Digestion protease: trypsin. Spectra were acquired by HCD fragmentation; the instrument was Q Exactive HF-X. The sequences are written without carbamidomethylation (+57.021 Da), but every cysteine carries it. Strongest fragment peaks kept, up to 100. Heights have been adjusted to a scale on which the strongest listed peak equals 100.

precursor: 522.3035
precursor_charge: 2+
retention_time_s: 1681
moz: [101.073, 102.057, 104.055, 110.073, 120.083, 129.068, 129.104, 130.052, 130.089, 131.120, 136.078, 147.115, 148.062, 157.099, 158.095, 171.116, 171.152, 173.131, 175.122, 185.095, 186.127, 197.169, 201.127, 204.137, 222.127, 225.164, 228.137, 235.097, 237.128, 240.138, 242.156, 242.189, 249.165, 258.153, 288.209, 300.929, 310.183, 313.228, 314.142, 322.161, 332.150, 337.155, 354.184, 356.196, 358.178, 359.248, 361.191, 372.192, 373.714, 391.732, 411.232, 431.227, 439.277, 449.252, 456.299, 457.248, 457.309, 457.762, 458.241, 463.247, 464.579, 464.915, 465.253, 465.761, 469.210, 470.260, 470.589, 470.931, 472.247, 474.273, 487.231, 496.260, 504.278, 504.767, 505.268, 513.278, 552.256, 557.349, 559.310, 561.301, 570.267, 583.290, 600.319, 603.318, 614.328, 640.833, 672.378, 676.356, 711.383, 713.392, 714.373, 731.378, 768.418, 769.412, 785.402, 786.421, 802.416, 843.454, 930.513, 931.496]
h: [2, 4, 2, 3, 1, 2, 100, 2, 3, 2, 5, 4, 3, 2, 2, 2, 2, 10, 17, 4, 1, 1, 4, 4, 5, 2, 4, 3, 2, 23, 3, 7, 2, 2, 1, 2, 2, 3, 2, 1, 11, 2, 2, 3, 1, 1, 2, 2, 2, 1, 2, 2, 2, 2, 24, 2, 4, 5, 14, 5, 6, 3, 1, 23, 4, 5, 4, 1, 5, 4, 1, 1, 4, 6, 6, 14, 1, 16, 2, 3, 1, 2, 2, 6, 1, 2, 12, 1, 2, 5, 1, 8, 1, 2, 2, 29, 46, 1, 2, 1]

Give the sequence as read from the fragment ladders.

The neutral mass is 1042.592 Da for the 2+ precursor at m/z 522.3035.

y series, C-terminal end first, starting from the mass of water plus a proton (19.018):
y1 175.122: +156.104 = R
y ion 361.191: +186.069 = a gap (could be W, or A + D, or E + G, in either order)
y ion 474.273: +113.082 = L/I
y ion 603.318: +129.045 = E
y ion 731.378: +128.060 = Q
y ion 802.416: +71.038 = A
y ion 930.513: +128.097 = K
End of the y ladder to MH+: 113.09 = L/I

b ladder as read from the N-terminus, with a proton (1.007) as the base:
b2 242.189: +241.182 = a gap (could be K + L/I, in either order)
b3 313.228: +71.039 = A

Combined: LKAQEL<gap 186.069>R. These steps give only the mass of each gap. L stands for leucine or isoleucine, which have the same mass.

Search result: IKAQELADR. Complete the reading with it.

AD accounts for the 186.069 gap (calc. 186.064).
The peptide's calculated mass is 1042.577 Da.

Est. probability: 99%
Labelled peaks: y7 = 802.416; y8++ = 465.761; y1 = 175.122; y6 = 731.378; b2 = 242.189; y5 = 603.318; imm. E = 102.057; y4 = 474.273; b3 = 313.228; y8 = 930.513; y3 = 361.191; b2-NH3 = 225.164; imm. Q = 101.073; y4-NH3 = 457.248; y1-NH3 = 158.095